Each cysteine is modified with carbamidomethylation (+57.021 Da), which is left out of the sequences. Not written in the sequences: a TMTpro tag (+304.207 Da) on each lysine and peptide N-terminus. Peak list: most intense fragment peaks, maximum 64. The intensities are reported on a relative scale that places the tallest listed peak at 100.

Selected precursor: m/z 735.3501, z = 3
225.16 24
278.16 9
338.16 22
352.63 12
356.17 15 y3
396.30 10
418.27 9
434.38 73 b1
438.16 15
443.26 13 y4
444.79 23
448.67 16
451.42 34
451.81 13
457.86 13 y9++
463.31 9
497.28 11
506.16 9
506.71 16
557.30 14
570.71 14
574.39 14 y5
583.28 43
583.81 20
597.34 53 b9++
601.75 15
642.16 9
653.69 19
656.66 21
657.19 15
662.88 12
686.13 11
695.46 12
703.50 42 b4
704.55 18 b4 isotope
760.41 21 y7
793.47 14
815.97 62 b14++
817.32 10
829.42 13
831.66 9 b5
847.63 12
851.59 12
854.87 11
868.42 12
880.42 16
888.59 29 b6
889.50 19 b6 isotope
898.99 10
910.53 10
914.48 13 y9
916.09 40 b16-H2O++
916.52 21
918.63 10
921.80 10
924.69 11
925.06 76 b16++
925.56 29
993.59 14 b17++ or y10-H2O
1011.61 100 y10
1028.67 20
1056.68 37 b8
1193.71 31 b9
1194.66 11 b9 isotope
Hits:
- EPGDQGPAHPPGADMSHSL [confident, 99%]
Mods: only the fixed ones | Calculated mass: 2203.0289 Da | Precursor error: -0.2 ppm | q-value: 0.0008 | Protein: Small ribosomal subunit protein uS2m (MRPS2, Q9Y399) | Residues: 278-296 | Measured neutral mass: 2203.028 Da

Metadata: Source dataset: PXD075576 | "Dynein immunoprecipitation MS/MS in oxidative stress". The origin of the sample is Homo sapiens. Protein cleavage by trypsin. Instrument and fragmentation method: Orbitrap Eclipse, HCD. MS2 resolution: low (0.5 m/z tolerance).